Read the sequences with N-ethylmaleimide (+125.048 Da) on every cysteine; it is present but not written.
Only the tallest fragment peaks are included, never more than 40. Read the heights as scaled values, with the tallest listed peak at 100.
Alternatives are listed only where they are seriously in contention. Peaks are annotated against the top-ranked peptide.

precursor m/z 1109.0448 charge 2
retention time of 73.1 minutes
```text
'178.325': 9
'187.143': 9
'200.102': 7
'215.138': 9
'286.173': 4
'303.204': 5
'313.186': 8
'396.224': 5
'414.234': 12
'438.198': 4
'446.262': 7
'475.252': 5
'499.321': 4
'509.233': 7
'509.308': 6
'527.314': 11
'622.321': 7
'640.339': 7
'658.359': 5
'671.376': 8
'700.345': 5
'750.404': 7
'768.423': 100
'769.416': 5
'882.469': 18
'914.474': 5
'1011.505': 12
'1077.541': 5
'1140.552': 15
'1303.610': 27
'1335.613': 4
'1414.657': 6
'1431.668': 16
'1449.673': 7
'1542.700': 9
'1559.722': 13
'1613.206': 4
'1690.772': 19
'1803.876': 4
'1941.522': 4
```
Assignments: [(187.143, "a2"), (200.102, "int AQ"), (215.138, "b2"), (286.173, "b3"), (313.186, "int IAQ"), (396.224, "b4-H2O"), (414.234, "b4"), (438.198, "int ENPP"), (446.262, "y4"), (499.321, "a5"), (509.233, "int PPQDA"), (509.308, "b5-H2O"), (527.314, "b5"), (622.321, "int PPQDAI"), (640.339, "b6-H2O"), (658.359, "b6"), (671.376, "y6"), (750.404, "y7-H2O"), (768.423, "y7"), (882.469, "y8"), (914.474, "b8"), (1011.505, "y9"), (1077.541, "b9"), (1140.552, "y10"), (1303.610, "y11"), (1335.613, "b11"), (1414.657, "y12-NH3"), (1431.668, "y12"), (1449.673, "b12"), (1542.700, "y13-NH3"), (1559.722, "y13"), (1690.772, "y14"), (1803.876, "y15")]
Proposed sequence: TIAQLMQQYEENPPQDAIK
Est. probability: 99%
Mods: none | Cleavages seen: 13 of 18 | Observed mass: 2216.075 Da

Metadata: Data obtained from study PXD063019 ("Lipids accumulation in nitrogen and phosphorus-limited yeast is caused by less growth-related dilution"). The study covers Yarrowia lipolytica and Rhodotorula toruloides. Sample conditions: strain: IFO0880; material: cells; method: label-free data-dependent acquisition, Orbitrap Fusion Lumos. The peptides come from proteins digested with trypsin. Acquired with HCD fragmentation.